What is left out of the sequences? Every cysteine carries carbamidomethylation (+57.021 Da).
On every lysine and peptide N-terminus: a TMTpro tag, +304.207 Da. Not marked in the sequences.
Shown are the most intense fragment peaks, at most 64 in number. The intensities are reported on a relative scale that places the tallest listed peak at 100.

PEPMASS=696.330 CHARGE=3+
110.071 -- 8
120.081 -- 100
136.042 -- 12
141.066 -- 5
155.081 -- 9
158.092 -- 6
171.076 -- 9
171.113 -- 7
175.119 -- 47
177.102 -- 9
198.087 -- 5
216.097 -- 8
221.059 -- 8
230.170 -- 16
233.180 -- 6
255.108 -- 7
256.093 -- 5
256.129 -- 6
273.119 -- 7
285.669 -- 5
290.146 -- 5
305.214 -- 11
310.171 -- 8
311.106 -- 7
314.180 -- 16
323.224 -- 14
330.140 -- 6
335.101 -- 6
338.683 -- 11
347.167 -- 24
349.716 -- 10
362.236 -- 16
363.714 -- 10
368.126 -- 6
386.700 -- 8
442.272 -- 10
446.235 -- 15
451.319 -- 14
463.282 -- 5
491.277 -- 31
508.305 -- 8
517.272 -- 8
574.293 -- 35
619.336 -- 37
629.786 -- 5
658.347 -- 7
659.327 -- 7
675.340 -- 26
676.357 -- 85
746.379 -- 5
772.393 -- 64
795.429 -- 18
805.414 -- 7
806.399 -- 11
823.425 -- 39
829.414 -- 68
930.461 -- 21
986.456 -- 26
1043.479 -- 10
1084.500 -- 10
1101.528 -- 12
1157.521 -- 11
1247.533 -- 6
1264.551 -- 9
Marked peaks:
| m/z | ion |
|---|---|
| 175.12 | y1 |
| 290.15 | y2 |
| 347.17 | y3 |
| 446.24 | y4 |
| 517.27 | y5 |
| 574.29 | y6 |
| 675.34 | y7 |
| 772.39 | y8 |
| 386.70 | y8 2+ |
| 829.41 | y9 |
| 930.46 | y10 |
| 1101.53 | y12 |
| 1264.55 | y13 |
| 362.24 | b1 |
| 491.28 | b2 |
| 619.34 | b3 |
| 676.36 | b4 |
| 823.43 | b5 |
| 986.46 | b6 |
| 1043.48 | b7 |
| 1157.52 | b8 |
| 158.09 | y1-NH3 |
| 273.12 | y2-NH3 |
| 330.14 | y3-NH3 |
| 1084.50 | y12-NH3 |
| 1247.53 | y13-NH3 |
| 658.35 | b4-H2O |
| 659.33 | b4-NH3 |
| 805.41 | b5-H2O |
| 806.40 | b5-NH3 |
| 463.28 | a2 |
| 795.43 | a5 |
| 155.08 | internal GP |
| 171.11 | internal AV |
| 198.09 | internal NT-H2O |
| 216.10 | internal NT |
| 221.06 | internal M[+31.9898]G |
| 256.13 | internal TGP |
| 311.11 | internal FM[+31.9898] |
| 335.10 | internal M[+31.9898]GN |
| 368.13 | internal GFM[+31.9898] |
| 120.08 | F immonium |
| 305.21 | cleaved tag |
Leading candidate: GEQGFM[+31.9898]GNTGPTGAVGDR
Posterior probability: 90%
PTMs: dioxidation on M6
Calculated mass: 2085.9710 Da
Explained intensity: 82%
Source protein: Collagen alpha-2(IV) chain (COL4A2, P08572)
Residues: 1350-1367
Precursor neutral mass: 2085.968 Da
Stretches of unproven order: none

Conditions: The sample was taken from Homo sapiens. Peptides were generated by digestion with trypsin. The measurements used Orbitrap Exploris 480 as the mass spectrometer and HCD for fragmentation.